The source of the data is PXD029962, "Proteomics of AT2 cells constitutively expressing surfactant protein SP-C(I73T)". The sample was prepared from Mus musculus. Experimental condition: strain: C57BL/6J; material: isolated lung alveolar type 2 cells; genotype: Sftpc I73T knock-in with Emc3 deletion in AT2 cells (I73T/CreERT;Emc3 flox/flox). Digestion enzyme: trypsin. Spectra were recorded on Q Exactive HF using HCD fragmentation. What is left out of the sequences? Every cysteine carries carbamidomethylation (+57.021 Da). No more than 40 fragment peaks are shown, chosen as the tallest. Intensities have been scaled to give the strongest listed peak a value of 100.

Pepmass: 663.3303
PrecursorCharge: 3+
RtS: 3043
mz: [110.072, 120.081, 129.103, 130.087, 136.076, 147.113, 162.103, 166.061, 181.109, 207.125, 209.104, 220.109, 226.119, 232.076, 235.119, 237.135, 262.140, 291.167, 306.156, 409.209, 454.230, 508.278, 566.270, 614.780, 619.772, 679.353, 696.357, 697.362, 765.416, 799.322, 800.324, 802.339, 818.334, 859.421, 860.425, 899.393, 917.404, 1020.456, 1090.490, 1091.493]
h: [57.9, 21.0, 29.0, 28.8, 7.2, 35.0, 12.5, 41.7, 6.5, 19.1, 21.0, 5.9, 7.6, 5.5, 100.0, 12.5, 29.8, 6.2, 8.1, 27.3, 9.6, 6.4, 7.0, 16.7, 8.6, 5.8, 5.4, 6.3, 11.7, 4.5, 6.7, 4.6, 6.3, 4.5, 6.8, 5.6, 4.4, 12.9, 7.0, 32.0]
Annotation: 147.113 [y1 +K], 291.167 [y3 +SG], 454.230 [y4 +Y], 765.416 [y7 +PTI], 209.104 [b2 +AH], 566.270 [b6], 679.353 [b7 +I], 129.103 [y1-H2O], 130.087 [y1-NH3], 181.109 [a2], 110.072 [H immonium], 136.076 [Y immonium]
Possible identities:
- AHSVNGITEEANPTIYSGK - 0.90
Precursor mass error: +2.2 ppm
Cleavages seen: 7 of 18
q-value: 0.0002
Protein match: Cold shock domain-containing protein E1 (Csde1, Q91W50)
Protein positions: 582-600